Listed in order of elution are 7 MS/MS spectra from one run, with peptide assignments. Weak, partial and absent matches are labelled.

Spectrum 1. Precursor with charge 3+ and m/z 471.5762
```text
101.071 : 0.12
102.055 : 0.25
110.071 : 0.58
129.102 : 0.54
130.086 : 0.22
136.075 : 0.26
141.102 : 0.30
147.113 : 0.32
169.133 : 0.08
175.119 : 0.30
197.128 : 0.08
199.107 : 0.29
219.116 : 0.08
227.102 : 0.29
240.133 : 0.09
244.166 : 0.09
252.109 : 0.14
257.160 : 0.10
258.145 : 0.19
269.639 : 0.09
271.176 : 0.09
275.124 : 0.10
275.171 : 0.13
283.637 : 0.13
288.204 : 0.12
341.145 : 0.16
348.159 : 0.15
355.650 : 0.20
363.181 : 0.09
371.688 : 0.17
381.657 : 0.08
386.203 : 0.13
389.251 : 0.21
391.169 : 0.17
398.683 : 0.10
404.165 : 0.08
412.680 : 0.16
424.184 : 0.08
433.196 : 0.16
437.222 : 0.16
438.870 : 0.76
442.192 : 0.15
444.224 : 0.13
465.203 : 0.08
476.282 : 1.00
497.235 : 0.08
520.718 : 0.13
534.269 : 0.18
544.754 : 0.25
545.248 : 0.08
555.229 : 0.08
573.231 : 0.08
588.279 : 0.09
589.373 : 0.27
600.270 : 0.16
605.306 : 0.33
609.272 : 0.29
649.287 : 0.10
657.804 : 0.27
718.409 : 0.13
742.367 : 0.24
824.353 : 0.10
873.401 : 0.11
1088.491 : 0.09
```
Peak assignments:
- immonium E, 102.055
- immonium H, 110.071
- y1, 175.119
- b3²⁺, 219.116
- y2-NH3, 271.176
- b4-NH3²⁺, 275.124
- b4²⁺, 283.637
- y2, 288.204
- b5²⁺, 348.159
- y3, 389.251
- b6-NH3²⁺, 404.165
- b6²⁺, 412.680
- b3, 437.222
- y4, 476.282
- y5, 589.373
- y6, 718.409
- b6, 824.353
Best match: KNH(cam)EEEISTLR
Posterior probability: 60%
Alternatives: (cam)-KNHEEEISTLR - 5%
Neutral mass: 1411.707 Da

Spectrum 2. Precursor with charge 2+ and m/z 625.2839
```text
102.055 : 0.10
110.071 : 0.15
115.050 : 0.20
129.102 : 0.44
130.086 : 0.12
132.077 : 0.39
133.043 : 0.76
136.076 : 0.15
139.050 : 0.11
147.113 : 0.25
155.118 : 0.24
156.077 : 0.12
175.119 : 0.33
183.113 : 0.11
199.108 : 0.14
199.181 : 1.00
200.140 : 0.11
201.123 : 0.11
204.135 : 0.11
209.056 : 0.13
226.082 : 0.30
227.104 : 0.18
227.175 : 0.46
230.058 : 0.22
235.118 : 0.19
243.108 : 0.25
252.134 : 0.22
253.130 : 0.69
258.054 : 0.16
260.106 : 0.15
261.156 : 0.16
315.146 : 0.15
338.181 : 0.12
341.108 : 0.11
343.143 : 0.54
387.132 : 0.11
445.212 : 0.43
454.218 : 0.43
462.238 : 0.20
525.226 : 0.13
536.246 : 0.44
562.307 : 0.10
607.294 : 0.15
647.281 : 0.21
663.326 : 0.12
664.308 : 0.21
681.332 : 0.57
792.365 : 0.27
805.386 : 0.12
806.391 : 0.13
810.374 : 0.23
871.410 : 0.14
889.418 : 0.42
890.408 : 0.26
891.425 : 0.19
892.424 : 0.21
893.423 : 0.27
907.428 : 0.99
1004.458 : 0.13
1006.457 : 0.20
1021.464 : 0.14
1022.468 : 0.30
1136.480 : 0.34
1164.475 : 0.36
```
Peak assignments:
- immonium C(cam), 133.043
- immonium Y, 136.076
- y1, 175.119
- b2-H2O, 183.113
- b2, 201.123
- y2, 338.181
- b3-H2O, 343.143
- y8²⁺, 445.212
- y9²⁺, 525.226
- y6-H2O, 663.326
- y6-NH3, 664.308
- y6, 681.332
- y7, 792.365
- y8-H2O, 871.410
- y8, 889.418
- y10, 1136.480
Best match: ISC(cam)PE(-h2o)GTNAYR
Posterior probability: 70%
Alternatives: ISC(cam)PEGT(-h2o)NAYR - 5%
Neutral mass: 1248.553 Da

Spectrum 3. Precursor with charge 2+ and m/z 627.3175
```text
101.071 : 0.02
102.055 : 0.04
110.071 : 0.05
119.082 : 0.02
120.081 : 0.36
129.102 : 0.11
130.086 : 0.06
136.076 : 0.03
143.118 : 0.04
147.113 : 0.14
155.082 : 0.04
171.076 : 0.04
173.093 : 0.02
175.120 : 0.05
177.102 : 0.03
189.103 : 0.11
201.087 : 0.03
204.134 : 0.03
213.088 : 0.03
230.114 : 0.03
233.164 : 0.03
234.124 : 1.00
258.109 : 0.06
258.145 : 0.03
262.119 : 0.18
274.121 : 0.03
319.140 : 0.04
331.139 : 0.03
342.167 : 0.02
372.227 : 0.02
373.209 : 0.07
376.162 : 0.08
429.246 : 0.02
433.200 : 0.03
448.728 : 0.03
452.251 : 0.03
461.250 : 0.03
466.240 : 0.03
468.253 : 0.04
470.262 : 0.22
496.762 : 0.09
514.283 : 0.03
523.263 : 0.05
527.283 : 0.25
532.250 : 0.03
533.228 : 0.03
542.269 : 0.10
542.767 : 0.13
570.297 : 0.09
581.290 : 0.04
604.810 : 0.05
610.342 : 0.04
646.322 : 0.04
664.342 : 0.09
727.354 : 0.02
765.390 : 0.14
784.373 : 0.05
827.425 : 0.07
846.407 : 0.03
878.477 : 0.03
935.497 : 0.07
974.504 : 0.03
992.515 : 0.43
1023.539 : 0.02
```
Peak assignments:
- immonium E, 102.055
- immonium H, 110.071
- immonium F, 120.081
- y1-H2O, 129.102
- y1-NH3, 130.086
- y1, 147.113
- int(GP), 155.082
- a2, 234.124
- y2-H2O, 258.145
- b2, 262.119
- b3, 319.140
- y3, 373.209
- b4, 376.162
- y4-H2O, 452.251
- y9²⁺, 468.253
- y4, 470.262
- y10²⁺, 496.762
- y5, 527.283
- y11²⁺, 570.297
- y6, 664.342
- b7, 727.354
- y7, 765.390
- b8, 784.373
- y8, 878.477
- y9, 935.497
- y10-H2O, 974.504
- y10, 992.515
Best match: (cam)-GFGGITHGPPEK
Posterior probability: 80%
Neutral mass: 1252.620 Da

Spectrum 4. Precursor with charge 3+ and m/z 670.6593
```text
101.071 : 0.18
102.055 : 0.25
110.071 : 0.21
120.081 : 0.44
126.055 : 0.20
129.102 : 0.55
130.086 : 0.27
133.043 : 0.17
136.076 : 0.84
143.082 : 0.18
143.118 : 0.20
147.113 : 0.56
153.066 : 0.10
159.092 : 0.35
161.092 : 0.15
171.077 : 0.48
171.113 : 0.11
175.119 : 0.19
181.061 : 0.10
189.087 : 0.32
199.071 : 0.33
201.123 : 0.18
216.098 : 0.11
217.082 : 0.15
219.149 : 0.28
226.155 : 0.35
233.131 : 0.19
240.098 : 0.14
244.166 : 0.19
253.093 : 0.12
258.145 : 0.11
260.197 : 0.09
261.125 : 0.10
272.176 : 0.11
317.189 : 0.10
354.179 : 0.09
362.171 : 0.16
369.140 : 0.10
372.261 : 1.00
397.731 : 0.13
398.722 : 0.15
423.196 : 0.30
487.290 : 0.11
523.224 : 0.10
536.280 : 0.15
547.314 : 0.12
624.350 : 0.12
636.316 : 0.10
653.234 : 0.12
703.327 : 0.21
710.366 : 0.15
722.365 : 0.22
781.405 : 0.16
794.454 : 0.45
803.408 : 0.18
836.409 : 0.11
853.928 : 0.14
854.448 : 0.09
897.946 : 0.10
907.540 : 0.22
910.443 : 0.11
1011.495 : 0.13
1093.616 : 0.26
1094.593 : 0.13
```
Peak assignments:
- a1, 102.055
- immonium H, 110.071
- y1-H2O, 129.102
- y1-NH3, 130.086
- y1, 147.113
- immonium W, 159.092
- a2, 189.087
- b2-H2O, 199.071
- b2, 217.082
- y3, 372.261
- y7²⁺, 397.731
- int(GLHD), 423.196
- y4, 487.290
- y9²⁺, 547.314
- y5, 624.350
- y7, 794.454
- y14²⁺, 803.408
- y15²⁺, 853.928
- y8, 907.540
- y9, 1093.616
Best match: ESSTD(-h2o)DSNVWIGLHDPKK
Posterior probability: 35%
Alternatives: ESSTDD(-h2o)SNVWIGLHDPKK - 35%; ESSTDDS(-h2o)NVWIGLHDPKK - 10%
Neutral mass: 2008.956 Da

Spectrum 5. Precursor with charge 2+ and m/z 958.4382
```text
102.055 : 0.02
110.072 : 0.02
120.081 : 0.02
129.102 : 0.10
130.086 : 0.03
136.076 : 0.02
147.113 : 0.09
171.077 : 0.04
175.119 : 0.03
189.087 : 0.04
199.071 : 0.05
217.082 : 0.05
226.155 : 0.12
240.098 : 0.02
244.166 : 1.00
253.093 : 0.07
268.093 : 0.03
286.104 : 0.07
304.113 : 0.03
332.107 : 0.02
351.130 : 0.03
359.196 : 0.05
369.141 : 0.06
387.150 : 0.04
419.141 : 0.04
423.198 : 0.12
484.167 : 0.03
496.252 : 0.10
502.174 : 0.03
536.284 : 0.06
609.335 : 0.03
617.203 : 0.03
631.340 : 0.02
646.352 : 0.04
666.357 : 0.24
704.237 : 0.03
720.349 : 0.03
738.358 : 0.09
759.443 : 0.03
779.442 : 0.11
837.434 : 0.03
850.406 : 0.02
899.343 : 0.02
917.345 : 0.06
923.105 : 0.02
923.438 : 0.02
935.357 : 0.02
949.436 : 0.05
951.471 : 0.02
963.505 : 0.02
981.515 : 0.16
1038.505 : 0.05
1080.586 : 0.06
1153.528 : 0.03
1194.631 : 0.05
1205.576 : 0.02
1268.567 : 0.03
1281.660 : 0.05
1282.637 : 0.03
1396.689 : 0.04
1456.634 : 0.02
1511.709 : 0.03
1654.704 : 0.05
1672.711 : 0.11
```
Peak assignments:
- a1, 102.055
- immonium H, 110.072
- y1-H2O, 129.102
- y1-NH3, 130.086
- y1, 147.113
- a2, 189.087
- b2-H2O, 199.071
- b2, 217.082
- y2-H2O, 226.155
- y2, 244.166
- int(HD), 253.093
- b3-H2O, 286.104
- b3, 304.113
- int(TDD), 332.107
- y3, 359.196
- b4-H2O, 387.150
- int(STDD), 419.141
- int(GLHD), 423.198
- y4, 496.252
- b5-H2O, 502.174
- y5, 609.335
- b6-H2O, 617.203
- y6, 666.357
- b7-H2O, 704.237
- y7, 779.442
- y15²⁺, 850.406
- b9-H2O, 917.345
- b9, 935.357
- precursor-H2O²⁺, 949.436
- y8-H2O, 963.505
- y8, 981.515
- y9, 1080.586
- y10, 1194.631
- y11, 1281.660
- y12, 1396.689
- y13, 1511.709
- b15-H2O, 1654.704
- b15, 1672.711
Best match: ESSTDDSNVW(ox)IGLHDPK
Posterior probability: 90%
Monoisotopic mass: 1914.8596 Da | Precursor error: +1.2 ppm | Neutral mass: 1914.862 Da

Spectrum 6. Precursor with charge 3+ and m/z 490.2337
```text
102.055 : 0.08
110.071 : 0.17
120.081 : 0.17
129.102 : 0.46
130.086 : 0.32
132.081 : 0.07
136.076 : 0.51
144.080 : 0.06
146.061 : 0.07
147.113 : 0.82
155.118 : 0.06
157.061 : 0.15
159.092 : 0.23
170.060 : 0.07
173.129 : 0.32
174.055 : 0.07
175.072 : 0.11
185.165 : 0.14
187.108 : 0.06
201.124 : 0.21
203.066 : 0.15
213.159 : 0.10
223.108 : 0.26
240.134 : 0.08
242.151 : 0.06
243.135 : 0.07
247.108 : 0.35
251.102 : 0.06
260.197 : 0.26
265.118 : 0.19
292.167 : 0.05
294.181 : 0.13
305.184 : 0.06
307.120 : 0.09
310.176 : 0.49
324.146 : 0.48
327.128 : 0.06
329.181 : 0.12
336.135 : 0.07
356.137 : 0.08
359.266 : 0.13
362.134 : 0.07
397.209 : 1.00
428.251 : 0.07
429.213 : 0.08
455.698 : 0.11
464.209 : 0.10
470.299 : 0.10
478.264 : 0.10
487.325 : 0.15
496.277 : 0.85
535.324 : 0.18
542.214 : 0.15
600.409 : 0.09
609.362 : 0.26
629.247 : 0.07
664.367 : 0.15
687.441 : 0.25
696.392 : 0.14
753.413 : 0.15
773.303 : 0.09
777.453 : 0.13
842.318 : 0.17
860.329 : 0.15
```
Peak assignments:
- immonium H, 110.071
- y1-H2O, 129.102
- y1-NH3, 130.086
- immonium Y, 136.076
- y1, 147.113
- int(SS-H2O), 157.061
- immonium W, 159.092
- int(SL-CO), 173.129
- int(SS), 175.072
- int(LV-CO), 185.165
- int(VS), 187.108
- int(SL), 201.124
- int(LV), 213.159
- int(SY-CO), 223.108
- int(SY), 251.102
- y2-H2O, 292.167
- y5²⁺, 305.184
- y2, 310.176
- b2, 324.146
- int(HW(diox)), 356.137
- y3, 397.209
- y4-H2O, 478.264
- y4, 496.277
- b3, 542.214
- y5, 609.362
- b4, 629.247
- y6, 696.392
- y7, 753.413
- b6, 773.303
- b7-H2O, 842.318
- b7, 860.329
Best match: WHW(diox)SSGSLVSYK
Posterior probability: 90%
Monoisotopic mass: 1467.6783 Da | Precursor error: +0.7 ppm | Neutral mass: 1467.679 Da

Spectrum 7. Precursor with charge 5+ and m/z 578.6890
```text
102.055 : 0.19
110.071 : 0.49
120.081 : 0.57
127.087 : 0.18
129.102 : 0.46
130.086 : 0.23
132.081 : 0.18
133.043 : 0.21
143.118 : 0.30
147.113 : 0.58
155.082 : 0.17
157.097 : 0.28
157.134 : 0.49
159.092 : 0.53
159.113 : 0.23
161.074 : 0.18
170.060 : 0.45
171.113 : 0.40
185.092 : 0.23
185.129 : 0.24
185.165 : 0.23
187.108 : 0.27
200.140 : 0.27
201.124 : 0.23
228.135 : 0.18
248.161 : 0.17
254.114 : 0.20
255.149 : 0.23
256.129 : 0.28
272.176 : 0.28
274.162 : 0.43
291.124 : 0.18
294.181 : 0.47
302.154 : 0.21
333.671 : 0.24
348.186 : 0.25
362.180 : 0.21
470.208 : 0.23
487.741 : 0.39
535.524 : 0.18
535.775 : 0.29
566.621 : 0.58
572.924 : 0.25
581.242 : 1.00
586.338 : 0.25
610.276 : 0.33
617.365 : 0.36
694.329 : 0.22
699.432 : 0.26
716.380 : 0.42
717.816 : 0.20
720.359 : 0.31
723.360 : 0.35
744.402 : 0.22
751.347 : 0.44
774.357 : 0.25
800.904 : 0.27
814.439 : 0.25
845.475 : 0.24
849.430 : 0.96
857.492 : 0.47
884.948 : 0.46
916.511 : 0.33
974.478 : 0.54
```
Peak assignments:
- immonium E, 102.055
- immonium H, 110.071
- immonium F, 120.081
- y1-H2O, 129.102
- y1-NH3, 130.086
- y1, 147.113
- y2, 248.161
- int(APS), 256.129
- b6²⁺, 291.124
- y14³⁺, 566.621
- b6, 581.242
- b7, 694.329
- b8, 751.347
- y13²⁺, 800.904
- y14²⁺, 849.430
- y15²⁺, 884.948
Best match: (cam)-GGHSGQLGPSSVAPSFRPEDELEHLTK
Posterior probability: 20%
Alternatives: GGH(cam)SGQLGPSSVAPSFRPEDELEHLTK - 15%
Neutral mass: 2888.409 Da

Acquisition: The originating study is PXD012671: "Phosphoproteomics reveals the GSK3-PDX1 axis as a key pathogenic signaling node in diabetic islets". Organisms in this study: Homo sapiens and Mus musculus. Experimental condition: material: pancreatic islets. The sample was digested using trypsin. Recorded with HCD fragmentation (instrument: Q Exactive).